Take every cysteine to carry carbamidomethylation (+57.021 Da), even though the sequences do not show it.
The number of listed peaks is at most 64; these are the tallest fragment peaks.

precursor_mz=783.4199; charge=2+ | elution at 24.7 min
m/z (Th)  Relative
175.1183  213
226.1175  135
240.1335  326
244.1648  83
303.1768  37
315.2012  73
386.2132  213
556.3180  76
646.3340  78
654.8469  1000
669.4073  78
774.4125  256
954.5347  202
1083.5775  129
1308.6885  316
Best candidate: EKPQEGEVIAVGPGR
Match probability: 0.98
Molecular formula: C67H112N20O23
Precursor mass error: +2.8 ppm
Neutral mass: 1564.825 Da
Stretches of unproven order: E1-K2, P3-Q4, G6-V8, A10-V11, G12-G14
Peaks accounted for:
m/z 175.1183: y1
m/z 226.1175: int PQ
m/z 240.1335: b2-H2O
m/z 386.2132: y4
m/z 556.3180: y6
m/z 646.3340: y13-NH3++
m/z 654.8469: y13++
m/z 669.4073: y7
m/z 774.4125: prec-H2O++
m/z 954.5347: y10
m/z 1083.5775: y11
m/z 1308.6885: y13

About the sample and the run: Digestion was done with trypsin. Measurements were performed with Q Exactive HF as the instrument.